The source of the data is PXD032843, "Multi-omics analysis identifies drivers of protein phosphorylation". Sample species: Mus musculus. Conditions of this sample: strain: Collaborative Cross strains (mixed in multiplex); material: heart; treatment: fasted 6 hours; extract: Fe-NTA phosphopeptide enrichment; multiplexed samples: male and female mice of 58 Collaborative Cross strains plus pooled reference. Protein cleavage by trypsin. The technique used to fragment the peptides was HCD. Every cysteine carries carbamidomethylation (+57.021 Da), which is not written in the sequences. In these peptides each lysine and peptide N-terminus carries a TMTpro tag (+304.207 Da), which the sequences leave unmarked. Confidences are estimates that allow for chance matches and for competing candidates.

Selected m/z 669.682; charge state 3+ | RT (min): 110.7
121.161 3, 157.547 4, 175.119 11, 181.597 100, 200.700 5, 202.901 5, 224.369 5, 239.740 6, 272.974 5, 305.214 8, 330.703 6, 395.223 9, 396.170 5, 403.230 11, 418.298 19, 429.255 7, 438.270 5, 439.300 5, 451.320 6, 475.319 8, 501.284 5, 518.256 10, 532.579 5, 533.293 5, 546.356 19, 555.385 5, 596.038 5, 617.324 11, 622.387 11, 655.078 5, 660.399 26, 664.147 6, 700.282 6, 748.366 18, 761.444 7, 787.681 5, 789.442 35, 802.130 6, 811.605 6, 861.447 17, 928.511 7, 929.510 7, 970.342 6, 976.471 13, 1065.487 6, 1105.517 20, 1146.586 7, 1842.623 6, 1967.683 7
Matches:
1. LQNEIEDLMVDVER, probability 0.99
Cleavages seen: 12 of 13
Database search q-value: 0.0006
Observed mass: 2006.024 Da
Order not fixed by the main ion series: V12-E13
Annotation:
121.161 3 "?", 157.547 4 "?", 175.119 11 "y1", 181.597 100 "?", 200.700 5 "?", 202.901 5 "?", 224.369 5 "?", 239.740 6 "?", 272.974 5 "?", 305.214 8 "intact tag", 330.703 6 "?", 395.223 9 "?", 396.170 5 "?", 403.230 11 "y3", 418.298 19 "b1", 429.255 7 "?", 438.270 5 "?", 439.300 5 "?", 451.320 6 "?", 475.319 8 "?", 501.284 5 "?", 518.256 10 "y4", 532.579 5 "?", 533.293 5 "?", 546.356 19 "b2", 555.385 5 "?", 596.038 5 "?", 617.324 11 "y5", 622.387 11 "?", 655.078 5 "?", 660.399 26 "b3", 664.147 6 "?", 700.282 6 "?", 748.366 18 "y6", 761.444 7 "a4", 787.681 5 "?", 789.442 35 "b4", 802.130 6 "?", 811.605 6 "?", 861.447 17 "y7", 928.511 7 "?", 929.510 7 "?", 970.342 6 "?", 976.471 13 "y8", 1065.487 6 "?", 1105.517 20 "y9", 1146.586 7 "b7", 1842.623 6 "?", 1967.683 7 "?"